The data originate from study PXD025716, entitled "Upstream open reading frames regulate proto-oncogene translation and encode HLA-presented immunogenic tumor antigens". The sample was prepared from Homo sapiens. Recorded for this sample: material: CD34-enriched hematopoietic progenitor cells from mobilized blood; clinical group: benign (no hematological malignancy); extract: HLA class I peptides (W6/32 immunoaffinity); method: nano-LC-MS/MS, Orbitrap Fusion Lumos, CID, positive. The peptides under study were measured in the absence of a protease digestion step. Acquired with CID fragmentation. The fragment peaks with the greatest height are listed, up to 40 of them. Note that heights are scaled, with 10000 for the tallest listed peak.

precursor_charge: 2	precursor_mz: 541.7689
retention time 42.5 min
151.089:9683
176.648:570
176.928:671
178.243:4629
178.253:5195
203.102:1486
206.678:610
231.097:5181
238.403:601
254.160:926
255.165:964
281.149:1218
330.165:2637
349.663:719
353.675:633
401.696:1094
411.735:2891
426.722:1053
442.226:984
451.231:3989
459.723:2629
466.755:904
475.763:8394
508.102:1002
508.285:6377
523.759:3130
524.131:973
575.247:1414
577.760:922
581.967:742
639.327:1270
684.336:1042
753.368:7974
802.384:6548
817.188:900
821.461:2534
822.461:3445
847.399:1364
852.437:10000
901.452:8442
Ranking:
1. TEVNMARVY 99%
Error: +0.6 ppm
Matched intensity: 52%
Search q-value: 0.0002
Taxon: Homo sapiens
Order not shown by the fragments: T1-E2, A6-R7
Ion assignments:
151.089:9683 (unassigned)
176.648:570 (unassigned)
176.928:671 (unassigned)
178.243:4629 (unassigned)
178.253:5195 (unassigned)
203.102:1486 (a2+)
206.678:610 (unassigned)
231.097:5181 (b2+)
238.403:601 (unassigned)
254.160:926 (unassigned)
255.165:964 (unassigned)
281.149:1218 (y2+)
330.165:2637 (b3+)
349.663:719 (unassigned)
353.675:633 (unassigned)
401.696:1094 (b7++)
411.735:2891 (unassigned)
426.722:1053 (y7++)
442.226:984 (b8-H2O++)
451.231:3989 (b8++)
459.723:2629 (unassigned)
466.755:904 (unassigned)
475.763:8394 (unassigned)
508.102:1002 (unassigned)
508.285:6377 (y4+)
523.759:3130 (unassigned)
524.131:973 (unassigned)
575.247:1414 (b5+)
577.760:922 (unassigned)
581.967:742 (unassigned)
639.327:1270 (y5+)
684.336:1042 (unassigned)
753.368:7974 (y6+)
802.384:6548 (b7+)
817.188:900 (unassigned)
821.461:2534 (unassigned)
822.461:3445 (unassigned)
847.399:1364 (unassigned)
852.437:10000 (y7+)
901.452:8442 (b8+)